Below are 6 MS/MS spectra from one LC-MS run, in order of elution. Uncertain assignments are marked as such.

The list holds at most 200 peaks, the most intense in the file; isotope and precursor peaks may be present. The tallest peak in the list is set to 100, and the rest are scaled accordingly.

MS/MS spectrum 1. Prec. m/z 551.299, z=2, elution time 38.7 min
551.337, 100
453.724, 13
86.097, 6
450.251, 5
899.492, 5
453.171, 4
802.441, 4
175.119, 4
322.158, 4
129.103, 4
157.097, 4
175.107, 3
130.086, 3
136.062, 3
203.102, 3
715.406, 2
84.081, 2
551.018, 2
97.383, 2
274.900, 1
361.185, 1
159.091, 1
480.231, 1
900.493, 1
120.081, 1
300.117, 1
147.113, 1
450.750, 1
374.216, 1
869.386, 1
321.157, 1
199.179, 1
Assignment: TTPSDLLAQR
Confidence: 99%
Runners-up: -
Modified residues: none
Species: Saccharomyces cerevisiae
Fragment assignments: 175.119 y1; 374.216 y3; 715.406 y6; 802.441 y7; 899.492 y8; 450.251 y8^2; 203.102 b2; 175.107 a2; 300.117 int(PSD); 86.097 L/I immonium; 450.750 y8^2 isotope; 900.493 y8 isotope

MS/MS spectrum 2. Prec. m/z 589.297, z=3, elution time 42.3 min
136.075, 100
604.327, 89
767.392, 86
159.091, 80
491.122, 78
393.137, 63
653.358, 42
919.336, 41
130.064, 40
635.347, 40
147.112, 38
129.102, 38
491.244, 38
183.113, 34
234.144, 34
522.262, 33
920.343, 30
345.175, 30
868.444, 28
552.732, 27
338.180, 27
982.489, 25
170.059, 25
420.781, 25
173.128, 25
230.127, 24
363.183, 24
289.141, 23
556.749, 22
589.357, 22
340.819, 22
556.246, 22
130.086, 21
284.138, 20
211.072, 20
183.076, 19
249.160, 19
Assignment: SLHTTIMNTYLQESK
Confidence: 99%
Runners-up: -
Modified residues: none
Species: Saccharomyces cerevisiae
Fragment assignments: 147.112 y1; 234.144 y2; 363.183 y3; 491.244 y4; 604.327 y5; 767.392 y6; 868.444 y7; 338.180 b3; 653.358 b6; 129.102 y1-H2O; 130.086 y1-NH3; 345.175 y3-H2O; 183.113 b2-H2O; 522.262 b5-H2O; 635.347 b6-H2O; 173.128 a2; 136.075 Y immonium

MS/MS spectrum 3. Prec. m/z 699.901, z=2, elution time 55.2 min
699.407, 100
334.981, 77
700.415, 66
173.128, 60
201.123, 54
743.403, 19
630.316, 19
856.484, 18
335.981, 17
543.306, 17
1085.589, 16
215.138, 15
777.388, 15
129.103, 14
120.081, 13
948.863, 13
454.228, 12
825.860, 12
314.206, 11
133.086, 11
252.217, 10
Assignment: SILTQILSHTSAK
Confidence: 90%
Runners-up: -
Modified residues: none
Species: Saccharomyces cerevisiae
Fragment assignments: 630.316 y6; 743.403 y7; 856.484 y8; 1085.589 y10; 201.123 b2; 314.206 b3; 543.306 b5; 129.103 y1-H2O; 173.128 a2; 215.138 int(LT)

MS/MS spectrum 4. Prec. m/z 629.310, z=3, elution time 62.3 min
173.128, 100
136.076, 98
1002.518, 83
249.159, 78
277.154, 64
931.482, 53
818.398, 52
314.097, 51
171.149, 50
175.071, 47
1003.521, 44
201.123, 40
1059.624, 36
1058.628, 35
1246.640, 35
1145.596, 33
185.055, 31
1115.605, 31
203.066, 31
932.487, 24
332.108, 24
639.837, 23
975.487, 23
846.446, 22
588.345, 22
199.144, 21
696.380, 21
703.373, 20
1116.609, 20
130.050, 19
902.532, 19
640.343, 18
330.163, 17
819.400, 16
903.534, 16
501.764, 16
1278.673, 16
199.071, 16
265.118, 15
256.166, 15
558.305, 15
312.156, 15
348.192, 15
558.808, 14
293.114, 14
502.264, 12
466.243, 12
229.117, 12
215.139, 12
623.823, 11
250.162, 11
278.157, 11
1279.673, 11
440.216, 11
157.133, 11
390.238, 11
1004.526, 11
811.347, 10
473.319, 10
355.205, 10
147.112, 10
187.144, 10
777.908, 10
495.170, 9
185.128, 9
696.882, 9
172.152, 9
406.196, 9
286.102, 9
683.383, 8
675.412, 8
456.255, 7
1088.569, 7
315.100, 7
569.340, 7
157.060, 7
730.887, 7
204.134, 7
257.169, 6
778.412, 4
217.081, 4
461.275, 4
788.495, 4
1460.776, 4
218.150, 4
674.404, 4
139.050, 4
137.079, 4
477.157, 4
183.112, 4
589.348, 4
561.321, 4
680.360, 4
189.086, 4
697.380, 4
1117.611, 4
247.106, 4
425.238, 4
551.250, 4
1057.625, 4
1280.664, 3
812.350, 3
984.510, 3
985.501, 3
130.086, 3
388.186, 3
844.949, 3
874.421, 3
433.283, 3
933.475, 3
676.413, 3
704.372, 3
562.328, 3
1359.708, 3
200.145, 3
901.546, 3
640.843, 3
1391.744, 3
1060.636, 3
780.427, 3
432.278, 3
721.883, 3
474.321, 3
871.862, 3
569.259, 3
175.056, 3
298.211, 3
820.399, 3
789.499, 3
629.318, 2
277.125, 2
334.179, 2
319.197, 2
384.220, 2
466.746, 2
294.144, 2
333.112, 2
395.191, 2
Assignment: DSEYLYLALDDDRLGK
Confidence: 99%
Runners-up: -
Modified residues: none
Species: Saccharomyces cerevisiae
Fragment assignments: 147.112 y1; 204.134 y2; 473.319 y4; 588.345 y5; 703.373 y6; 818.398 y7; 931.482 y8; 466.243 y8^2; 1002.518 y9; 501.764 y9^2; 1115.605 y10; 558.305 y10^2; 1278.673 y11; 639.837 y11^2; 1391.744 y12; 696.380 y12^2; 777.908 y13^2; 203.066 b2; 332.108 b3; 495.170 b4; 130.086 y1-NH3; 984.510 y9-H2O; 985.501 y9-NH3; 185.055 b2-H2O; 314.097 b3-H2O; 477.157 b4-H2O; 175.071 a2; 157.133 int(LA-CO); 185.128 int(LA); 189.086 int(SE-CO); 199.071 int(SE-H2O); 201.123 int(LD-CO); 217.081 int(SE); 229.117 int(LD); 249.159 int(YL-CO); 265.118 int(EY-CO); 277.154 int(YL); 293.114 int(EY); 298.211 int(LAL); 348.192 int(YLA); 388.186 int(EYL-H2O); 390.238 int(LYL); 406.196 int(EYL); 440.216 int(YLY); 461.275 int(LYLA); 569.259 int(EYLY); 136.076 Y immonium; 137.079 Y immonium isotope; 250.162 int(YL-CO) isotope; 278.157 int(YL) isotope; 315.100 b3-H2O isotope; 333.112 b3 isotope; 466.746 y8^2 isotope; 474.321 y4 isotope; 502.264 y9^2 isotope; 558.808 y10^2 isotope; 589.348 y5 isotope; 640.343 y11^2 isotope; 640.843 y11^2 2nd isotope; 696.882 y12^2 isotope; 697.380 y12^2 2nd isotope; 704.372 y6 isotope; 778.412 y13^2 isotope; 819.400 y7 isotope; 820.399 y7 2nd isotope; 932.487 y8 isotope; 1003.521 y9 isotope; 1004.526 y9 2nd isotope; 1116.609 y10 isotope; 1117.611 y10 2nd isotope; 1279.673 y11 isotope

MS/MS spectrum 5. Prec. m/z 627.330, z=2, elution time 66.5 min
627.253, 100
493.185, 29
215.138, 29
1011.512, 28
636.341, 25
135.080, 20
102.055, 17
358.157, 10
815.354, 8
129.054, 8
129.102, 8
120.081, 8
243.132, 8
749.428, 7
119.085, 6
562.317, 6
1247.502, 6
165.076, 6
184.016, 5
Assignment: IEDFISFINR
Confidence: 90%
Runners-up: -
Modified residues: none
Species: Saccharomyces cerevisiae
Fragment assignments: 636.341 y5; 749.428 y6; 1011.512 y8; 243.132 b2; 358.157 b3; 215.138 a2; 102.055 E immonium; 120.081 F immonium

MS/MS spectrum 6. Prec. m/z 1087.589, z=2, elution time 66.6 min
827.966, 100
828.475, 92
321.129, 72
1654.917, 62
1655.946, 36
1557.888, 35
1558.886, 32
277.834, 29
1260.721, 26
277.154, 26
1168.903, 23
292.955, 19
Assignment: LYDQPPSLASSNLSIAGSIIK
Confidence: 60%
Runners-up: -
Fragment assignments: 1260.721 y13; 1557.888 y16; 1654.917 y17; 827.966 y17^2; 277.154 b2; 828.475 y17^2 isotope; 1558.886 y16 isotope

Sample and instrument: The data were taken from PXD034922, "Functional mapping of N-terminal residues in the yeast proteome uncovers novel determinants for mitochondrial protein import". The biological material was derived from Saccharomyces cerevisiae. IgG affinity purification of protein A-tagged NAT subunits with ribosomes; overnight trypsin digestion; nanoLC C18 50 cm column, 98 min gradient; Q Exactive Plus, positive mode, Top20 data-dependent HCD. Conditions of this sample: strain: BY4741; material: cells; genotype: NAT3-protein A tagged; treatment: bait Nat3p (NatB); extract: IgG affinity purification of translating ribosomes (sel-TRAP). Proteins were proteolysed with trypsin. The data were collected using HCD fragmentation.